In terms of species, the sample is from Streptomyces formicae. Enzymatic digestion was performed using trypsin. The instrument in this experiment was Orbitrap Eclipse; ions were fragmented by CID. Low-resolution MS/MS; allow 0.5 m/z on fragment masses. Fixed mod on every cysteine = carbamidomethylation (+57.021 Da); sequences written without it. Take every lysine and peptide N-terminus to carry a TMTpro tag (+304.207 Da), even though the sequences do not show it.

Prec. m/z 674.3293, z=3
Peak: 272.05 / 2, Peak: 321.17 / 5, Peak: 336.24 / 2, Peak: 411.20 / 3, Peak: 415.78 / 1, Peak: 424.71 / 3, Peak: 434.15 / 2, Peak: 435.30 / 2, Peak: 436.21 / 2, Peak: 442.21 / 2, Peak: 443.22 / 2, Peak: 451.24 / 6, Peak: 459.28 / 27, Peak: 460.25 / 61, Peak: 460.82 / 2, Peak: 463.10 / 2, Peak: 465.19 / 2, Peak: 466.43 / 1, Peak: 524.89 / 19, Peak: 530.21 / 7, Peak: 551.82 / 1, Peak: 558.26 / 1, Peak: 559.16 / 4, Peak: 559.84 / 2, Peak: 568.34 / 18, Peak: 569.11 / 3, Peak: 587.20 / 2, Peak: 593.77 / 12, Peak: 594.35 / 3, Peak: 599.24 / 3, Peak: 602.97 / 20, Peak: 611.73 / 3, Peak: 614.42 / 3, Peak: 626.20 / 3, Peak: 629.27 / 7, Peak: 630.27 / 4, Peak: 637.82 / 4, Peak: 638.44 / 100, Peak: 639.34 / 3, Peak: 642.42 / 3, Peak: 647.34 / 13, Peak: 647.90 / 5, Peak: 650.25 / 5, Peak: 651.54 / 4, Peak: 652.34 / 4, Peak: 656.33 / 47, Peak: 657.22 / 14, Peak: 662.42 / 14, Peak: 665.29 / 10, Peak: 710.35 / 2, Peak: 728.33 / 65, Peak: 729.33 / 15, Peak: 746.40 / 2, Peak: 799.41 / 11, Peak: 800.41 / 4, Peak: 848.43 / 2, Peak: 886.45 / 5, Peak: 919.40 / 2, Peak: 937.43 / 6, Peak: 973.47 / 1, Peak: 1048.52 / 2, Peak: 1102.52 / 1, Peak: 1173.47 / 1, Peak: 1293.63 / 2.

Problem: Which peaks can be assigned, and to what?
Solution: a2 = 451.24; b7++ = 460.25; b8++ = 524.89; y4 = 530.21; b9++ = 568.34; b10-H2O++ = 602.97; b10++ = 611.73; y12++ = 637.82; b11++ = 647.34; b4 = 650.25; y6 = 728.33; b13++ = 746.40; y7 = 799.41; y7 isotope = 800.41; b6 = 848.43; y8 = 886.45; b7 = 919.40; y9 = 973.47; b8 = 1048.52; y10 = 1102.52; y11 = 1173.47; b11 = 1293.63

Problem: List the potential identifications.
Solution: SSGNPTAESSAPTPEER 99%

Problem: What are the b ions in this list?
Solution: b4, b6, b7, b8, b9, b10, b11 and b13.

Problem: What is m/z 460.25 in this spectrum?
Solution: m/z 460.25 is assigned as b7++, that is, the first 7 residues (SSGNPTA), charge 2+.

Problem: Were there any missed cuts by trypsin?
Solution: It has none.